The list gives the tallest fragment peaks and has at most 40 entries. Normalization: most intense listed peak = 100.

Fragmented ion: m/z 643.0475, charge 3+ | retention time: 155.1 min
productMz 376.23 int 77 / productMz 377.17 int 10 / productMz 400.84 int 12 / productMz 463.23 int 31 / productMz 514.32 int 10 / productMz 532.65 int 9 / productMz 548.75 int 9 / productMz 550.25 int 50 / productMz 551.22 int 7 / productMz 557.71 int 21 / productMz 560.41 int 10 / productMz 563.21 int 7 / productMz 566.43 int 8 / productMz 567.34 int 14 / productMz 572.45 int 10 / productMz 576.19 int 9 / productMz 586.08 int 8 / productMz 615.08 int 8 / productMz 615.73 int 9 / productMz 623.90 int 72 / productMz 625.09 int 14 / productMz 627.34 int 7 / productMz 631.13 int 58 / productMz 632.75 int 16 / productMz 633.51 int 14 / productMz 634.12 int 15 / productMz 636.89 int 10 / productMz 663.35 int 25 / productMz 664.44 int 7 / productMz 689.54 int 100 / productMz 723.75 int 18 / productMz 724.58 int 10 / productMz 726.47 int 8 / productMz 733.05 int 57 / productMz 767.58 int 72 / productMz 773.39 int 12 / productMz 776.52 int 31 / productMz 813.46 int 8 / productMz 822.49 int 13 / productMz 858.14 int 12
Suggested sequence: VIAPVDEVQISILSSK[TMT6plex] - 70% or [TMT6plex]-SDFSQK[TMT6plex]IISSK[TMT6plex] - 25%
Fragment annotation, assuming the first:
y(1) 376.23
y(1) isotope 377.17
y(2) 463.23
b(10)++ 532.65
y(3) 550.25
y(3) isotope 551.22
a(6) or b(11)-H2O++ 567.34
b(11)++ 576.19
b(12)-H2O++ 623.90
b(12)++ 632.75
y(4) 663.35
y(4) isotope 664.44
b(13)++ 689.54
b(14)++ 733.05
b(15)-H2O++ 767.58
y(5) or b(15)++ 776.52
y(13)-H2O++ 813.46
y(13)++ 822.49
y(14)++ 858.14

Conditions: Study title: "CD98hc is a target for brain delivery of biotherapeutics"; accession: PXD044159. Derived from Homo sapiens. Enzymatic digestion was performed using trypsin. Tandem mass spectra were obtained on Orbitrap Fusion by means of CID fragmentation. Fragments were measured at unit resolution, so match them within 0.5 m/z.